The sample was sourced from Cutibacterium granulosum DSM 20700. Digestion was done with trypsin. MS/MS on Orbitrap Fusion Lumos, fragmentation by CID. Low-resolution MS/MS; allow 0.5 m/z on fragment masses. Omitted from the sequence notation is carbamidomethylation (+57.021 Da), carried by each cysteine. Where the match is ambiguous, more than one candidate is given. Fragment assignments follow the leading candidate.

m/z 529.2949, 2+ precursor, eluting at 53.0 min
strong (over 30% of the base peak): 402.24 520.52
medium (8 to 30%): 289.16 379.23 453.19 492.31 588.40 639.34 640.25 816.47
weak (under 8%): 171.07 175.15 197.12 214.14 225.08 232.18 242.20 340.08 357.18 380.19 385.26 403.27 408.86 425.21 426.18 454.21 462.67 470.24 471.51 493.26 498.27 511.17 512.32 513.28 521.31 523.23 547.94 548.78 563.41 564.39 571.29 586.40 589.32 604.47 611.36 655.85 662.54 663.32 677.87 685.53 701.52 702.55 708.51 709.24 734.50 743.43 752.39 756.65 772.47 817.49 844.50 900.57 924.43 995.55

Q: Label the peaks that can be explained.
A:
| m/z | ion |
|---|---|
| 175.15 | y1 |
| 214.14 | a2 |
| 242.20 | b2 |
| 289.16 | y2 |
| 385.26 | y3-NH3 |
| 402.24 | y3 |
| 403.27 | y3 M+1 |
| 453.19 | b4-NH3 |
| 454.21 | b4-NH3 M+1 |
| 470.24 | b4 |
| 520.52 | p-H2O++ |
| 588.40 | y4 |
| 589.32 | y4 M+1 |
| 639.34 | b5-NH3 |
| 640.25 | b5-NH3 M+1 |
| 701.52 | y5 |
| 752.39 | b6-NH3 |
| 816.47 | y6 |
| 817.49 | y6 M+1 |

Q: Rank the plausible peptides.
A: QIDLWLNR (99%)

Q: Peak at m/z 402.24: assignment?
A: m/z 402.24 is due to y3, that is, the last 3 residues (LNR), charge 1+.